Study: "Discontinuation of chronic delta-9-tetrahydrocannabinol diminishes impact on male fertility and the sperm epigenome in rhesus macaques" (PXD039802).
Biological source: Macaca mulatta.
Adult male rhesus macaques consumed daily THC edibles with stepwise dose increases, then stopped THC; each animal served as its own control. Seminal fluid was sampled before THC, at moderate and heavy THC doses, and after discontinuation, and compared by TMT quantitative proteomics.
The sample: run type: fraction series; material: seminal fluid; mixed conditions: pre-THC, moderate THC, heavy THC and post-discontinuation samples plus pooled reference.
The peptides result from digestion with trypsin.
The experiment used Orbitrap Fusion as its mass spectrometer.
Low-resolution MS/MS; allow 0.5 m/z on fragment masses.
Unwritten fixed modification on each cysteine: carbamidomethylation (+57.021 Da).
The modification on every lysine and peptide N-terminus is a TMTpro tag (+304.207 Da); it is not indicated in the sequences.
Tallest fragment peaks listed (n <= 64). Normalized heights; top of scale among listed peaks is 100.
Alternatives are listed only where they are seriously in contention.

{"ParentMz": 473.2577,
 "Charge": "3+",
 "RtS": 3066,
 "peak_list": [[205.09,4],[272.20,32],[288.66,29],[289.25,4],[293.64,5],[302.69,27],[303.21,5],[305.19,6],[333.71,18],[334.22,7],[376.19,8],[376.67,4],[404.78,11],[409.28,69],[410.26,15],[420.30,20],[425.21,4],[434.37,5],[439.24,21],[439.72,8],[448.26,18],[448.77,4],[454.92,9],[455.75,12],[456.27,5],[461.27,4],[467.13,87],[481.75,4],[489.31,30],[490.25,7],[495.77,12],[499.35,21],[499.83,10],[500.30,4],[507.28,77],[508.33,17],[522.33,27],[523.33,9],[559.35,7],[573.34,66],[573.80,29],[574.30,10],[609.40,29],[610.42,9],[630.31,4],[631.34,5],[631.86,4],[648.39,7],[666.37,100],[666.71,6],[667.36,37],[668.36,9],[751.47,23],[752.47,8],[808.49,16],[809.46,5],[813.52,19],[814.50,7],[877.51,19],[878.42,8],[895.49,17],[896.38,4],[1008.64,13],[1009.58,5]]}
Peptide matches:
#1 DSPFGSIHPR via the M+1 peak [strong, 90%]
#2 LANFCVFSR [very weak, 5%]
Mods: only the fixed ones | Formula: C57[13C]7H98N16[15N]2O18 | Theoretical neutral mass: 1415.7482 Da | Stretches of unproven order: P9-R10
Matched peaks for the leading candidate:
272.20 → y2
305.19 → y5++
333.71 → y6++
404.78 → b5++
409.28 → y3
410.26 → y3 13C
420.30 → b1
439.24 → b6-H2O++
448.26 → b6++
455.75 → y8++
467.13 → precursor-H2O+++
489.31 → b2-H2O
490.25 → b2-H2O 13C
495.77 → b7-H2O++
499.35 → y9++
507.28 → b2
508.33 → b2 13C
522.33 → y4
523.33 → y4 13C
573.34 → b8++
609.40 → y5
610.42 → y5 13C
648.39 → y6-H2O
666.37 → y6
751.47 → b4
752.47 → b4 13C
808.49 → b5
809.46 → b5 13C
813.52 → y7
814.50 → y7 13C
877.51 → b6-H2O
878.42 → b6-H2O 13C
895.49 → b6
896.38 → b6 13C
1008.64 → b7
1009.58 → b7 13C